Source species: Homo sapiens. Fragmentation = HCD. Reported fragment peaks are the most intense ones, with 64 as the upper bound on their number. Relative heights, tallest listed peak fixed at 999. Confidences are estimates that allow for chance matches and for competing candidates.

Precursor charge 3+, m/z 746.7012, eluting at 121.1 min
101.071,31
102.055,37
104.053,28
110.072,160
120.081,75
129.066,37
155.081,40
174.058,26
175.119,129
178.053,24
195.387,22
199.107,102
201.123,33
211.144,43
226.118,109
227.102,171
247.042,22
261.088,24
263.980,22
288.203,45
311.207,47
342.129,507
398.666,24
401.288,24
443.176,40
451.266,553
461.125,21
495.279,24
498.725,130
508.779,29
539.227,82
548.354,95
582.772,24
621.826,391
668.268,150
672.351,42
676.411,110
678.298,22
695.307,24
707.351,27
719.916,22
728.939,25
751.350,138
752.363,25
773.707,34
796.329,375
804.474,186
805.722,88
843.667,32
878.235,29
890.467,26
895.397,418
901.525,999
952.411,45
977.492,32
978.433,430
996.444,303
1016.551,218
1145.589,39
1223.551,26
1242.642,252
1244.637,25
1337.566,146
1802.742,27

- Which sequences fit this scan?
  (+42.01)-MLDHEQVTPEDPGAQFLIR, probability 99%

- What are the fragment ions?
  Imm-Q (101.071); Imm-E (102.055); Imm-M (104.053); Imm-H (110.072); Imm-F (120.081); internal-GA (129.066); internal-PG (155.081); b1 (174.058); y1 (175.119); internal-TP (199.107); internal-VT (201.123); internal-PGA (226.118); internal-PE (227.102); y2 (288.203); internal-PED (342.129); b6^2+ (398.666); y3 (401.288); internal-TPED (443.176); y8^2+ (451.266); b8^2+ (498.725); y9^2+ (508.779); b4 (539.227); y4 (548.354); y11^2+ (621.826); b5 (668.268); y12^2+ (672.351); y5 (676.411); b6 (796.329); y7 (804.474); b7 (895.397); y8 (901.525); b8-18 (978.433); b8 (996.444); y9 (1016.551); y10 (1145.589); y11 (1242.642); b11 (1337.566)

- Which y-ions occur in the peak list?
  y1, y2, y3, y4, y5, y7, y8, y9, y10, y11 and y12.

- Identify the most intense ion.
  At m/z 901.525 the ion is y8, which denotes the last 8 residues (PGAQFLIR), charge 1+.